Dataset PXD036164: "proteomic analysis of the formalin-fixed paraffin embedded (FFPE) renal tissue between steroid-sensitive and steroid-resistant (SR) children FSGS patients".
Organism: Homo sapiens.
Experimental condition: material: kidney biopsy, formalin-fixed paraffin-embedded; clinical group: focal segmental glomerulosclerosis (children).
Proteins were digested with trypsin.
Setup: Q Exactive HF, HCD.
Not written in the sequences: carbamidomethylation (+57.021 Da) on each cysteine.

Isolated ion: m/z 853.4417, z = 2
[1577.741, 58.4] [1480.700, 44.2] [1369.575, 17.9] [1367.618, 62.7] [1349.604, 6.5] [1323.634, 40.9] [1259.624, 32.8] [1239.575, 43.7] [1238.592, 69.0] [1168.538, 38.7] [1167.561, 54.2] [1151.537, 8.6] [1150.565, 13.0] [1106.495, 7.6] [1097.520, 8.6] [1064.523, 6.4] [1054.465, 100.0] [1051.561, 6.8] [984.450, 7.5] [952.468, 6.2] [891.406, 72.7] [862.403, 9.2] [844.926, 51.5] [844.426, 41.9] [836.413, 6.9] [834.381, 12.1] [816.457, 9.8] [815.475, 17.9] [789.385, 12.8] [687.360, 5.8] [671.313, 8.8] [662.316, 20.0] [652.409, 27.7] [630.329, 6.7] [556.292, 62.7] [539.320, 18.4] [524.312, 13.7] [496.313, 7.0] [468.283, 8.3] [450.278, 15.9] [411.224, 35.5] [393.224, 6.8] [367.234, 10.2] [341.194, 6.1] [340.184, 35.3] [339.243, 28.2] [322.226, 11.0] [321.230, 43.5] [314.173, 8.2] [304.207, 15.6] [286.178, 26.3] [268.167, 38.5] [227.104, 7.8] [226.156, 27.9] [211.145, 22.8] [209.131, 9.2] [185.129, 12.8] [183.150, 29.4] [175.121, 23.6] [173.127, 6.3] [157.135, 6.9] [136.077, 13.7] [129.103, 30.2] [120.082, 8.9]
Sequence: KPLEALYGYDYFAR
ID confidence: 99%
Close rivals: none in contention
Chemical formula: C82H116N18O22 | Theoretical neutral mass: 1704.8512 Da | Precursor mass error: +10.4 ppm | Intensity explained: 69% | Backbone bonds with an ion: 12 of 13 | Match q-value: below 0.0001 | Source protein: Serine hydrolase BPHL (BPHL, Q86WA6) | Organism: Homo sapiens | Observed mass: 1704.869 Da | Order not fixed by the main ion series: F12-A13
Peak labels: 120.082: imm(F), 136.077: imm(Y), 157.135: int(AL-CO), 175.121: y1, 183.150: int(PL-CO), 185.129: int(AL), 209.131: b2-NH3, 211.145: int(PL), 226.156: b2, 314.173: int(LEA), 321.230: b3-H2O, 339.243: b3, 393.224: y3, 411.224: int(PLEA), 450.278: b4-H2O, 468.283: b4, 524.312: int(PLEAL), 539.320: b5, 556.292: y4, 652.409: b6, 671.313: y5, 789.385: y13++, 815.475: b7, 834.381: y6, 844.426: precursor-H2O++, 844.926: precursor-NH3++, 891.406: y7, 1054.465: y8, 1150.565: b10, 1167.561: y9, 1238.592: y10, 1349.604: y11-H2O, 1367.618: y11, 1480.700: y12, 1577.741: y13